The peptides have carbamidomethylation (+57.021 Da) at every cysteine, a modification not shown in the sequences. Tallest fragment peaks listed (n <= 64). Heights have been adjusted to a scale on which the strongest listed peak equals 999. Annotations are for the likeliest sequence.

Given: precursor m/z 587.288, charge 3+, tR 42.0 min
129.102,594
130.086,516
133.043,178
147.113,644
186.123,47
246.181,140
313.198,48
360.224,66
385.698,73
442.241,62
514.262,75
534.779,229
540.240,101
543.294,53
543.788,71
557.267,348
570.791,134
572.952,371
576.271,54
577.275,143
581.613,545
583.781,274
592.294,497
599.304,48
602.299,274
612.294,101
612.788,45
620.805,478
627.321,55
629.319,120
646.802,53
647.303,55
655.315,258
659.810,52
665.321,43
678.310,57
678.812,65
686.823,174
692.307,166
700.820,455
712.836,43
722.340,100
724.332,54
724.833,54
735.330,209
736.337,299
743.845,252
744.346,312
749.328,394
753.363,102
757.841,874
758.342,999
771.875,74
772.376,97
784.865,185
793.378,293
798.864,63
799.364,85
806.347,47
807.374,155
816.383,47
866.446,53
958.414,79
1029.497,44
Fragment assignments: 129.102 = a1 | 130.086 = y1-NH3 | 133.043 = imm. C(cam) | 147.113 = y1 | 246.181 = y2 | 313.198 = b2 | 360.224 = y3 | 385.698 = b6^2 | 442.241 = b3 | 534.779 = b9^2 | 540.240 = b4-NH3 | 557.267 = b4 | 577.275 = y5 | 581.613 = precursor-NH3^3 | 583.781 = b10-NH3^2 | 592.294 = b10^2 | 602.299 = y11^2 | 612.294 = b11-NH3^2 | 620.805 = b11^2 | 659.810 = y12^2 | 692.307 = y6 | 700.820 = b12^2 | 724.332 = y13^2 | 724.833 = y13^2+i | 749.328 = b13-NH3^2 | 753.363 = b6-NH3 | 757.841 = b13^2 | 758.342 = b13^2+i | 793.378 = y14-H2O^2 | 798.864 = b14-NH3^2 | 799.364 = b14-NH3^2+i | 806.347 = y7 | 807.374 = b14^2 | 866.446 = b7-NH3
Top candidate: (+43.01)-LREDGRLANDGCNVK (probable)
Modifications: carbamylation on the N-terminus; Elemental formula: C69H118N26O26S; Monoisotopic mass: 1758.8431 Da; Intensity explained: 72%; Cleavages seen: 11 of 14; From protein: Large ribosomal subunit protein uL16 (LOC113504531, A0A7E5WQP8); Residues: 184-198

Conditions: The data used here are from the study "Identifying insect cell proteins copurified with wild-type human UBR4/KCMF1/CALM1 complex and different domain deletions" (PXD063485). Biological source: Trichoplusia ni. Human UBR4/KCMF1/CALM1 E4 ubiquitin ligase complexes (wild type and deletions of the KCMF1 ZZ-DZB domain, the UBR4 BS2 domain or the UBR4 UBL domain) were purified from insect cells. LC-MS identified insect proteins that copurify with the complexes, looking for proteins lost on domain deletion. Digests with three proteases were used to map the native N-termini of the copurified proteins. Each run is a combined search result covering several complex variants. Sample conditions: strain: High Five cells; material: purified recombinant human UBR4/KCMF1/CALM1 complex with copurified insect proteins; extract: HisTrap affinity and size-exclusion purification. The protease here was trypsin. MS2 spectra: HCD, acquired on Orbitrap Exploris 480.